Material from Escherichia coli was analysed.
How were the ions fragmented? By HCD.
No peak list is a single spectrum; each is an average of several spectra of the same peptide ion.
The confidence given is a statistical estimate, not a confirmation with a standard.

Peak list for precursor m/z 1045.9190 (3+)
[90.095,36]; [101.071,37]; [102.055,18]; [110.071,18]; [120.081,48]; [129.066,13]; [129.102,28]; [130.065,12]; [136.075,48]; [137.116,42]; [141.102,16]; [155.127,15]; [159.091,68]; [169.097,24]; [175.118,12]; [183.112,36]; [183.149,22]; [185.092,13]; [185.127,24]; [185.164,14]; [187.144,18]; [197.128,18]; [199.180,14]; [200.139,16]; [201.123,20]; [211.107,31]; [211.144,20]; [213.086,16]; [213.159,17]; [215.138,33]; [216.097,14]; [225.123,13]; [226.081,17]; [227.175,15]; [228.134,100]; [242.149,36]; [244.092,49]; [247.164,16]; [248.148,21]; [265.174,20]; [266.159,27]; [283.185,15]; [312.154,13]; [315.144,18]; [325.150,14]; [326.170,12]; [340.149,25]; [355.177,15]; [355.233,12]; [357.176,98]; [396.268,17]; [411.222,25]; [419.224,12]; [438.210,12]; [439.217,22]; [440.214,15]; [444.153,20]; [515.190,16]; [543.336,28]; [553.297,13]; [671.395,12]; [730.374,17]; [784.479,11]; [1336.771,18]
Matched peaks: 155.13 (y1); 283.19 (y2); 396.27 (y3); 543.34 (y4); 671.40 (y5); 784.48 (y6); 1336.77 (y11); 228.13 (b2); 357.18 (b3); 137.12 (y1-H2O); 265.17 (y2-H2O); 266.16 (y2-NH3); 211.11 (b2-NH3); 340.15 (b3-NH3); 439.22 (b4-NH3); 200.14 (a2); 326.17 (int(PDL)); 355.18 (int(PAW)); 355.23 (int(LLQ)); 440.21 (int(PDLN)); 553.30 (int(PDLNL)); 101.07 (imm Q); 102.06 (imm E); 120.08 (imm F); 159.09 (imm W)
Best match: LNEVIELLQPAWQK(+8)EPDLNLLQFLQK(+8)
Estimated probability: 0.90
Runners-up: none
PTMs: a heavy SILAC label on K14 and a heavy SILAC label on K26 | Monoisotopic mass: 3134.7351 Da | Intensity explained: 48% | Bonds covered: 9 of 25 | Order not fixed by the main ion series: L1-N2, V4-E15, P16-L20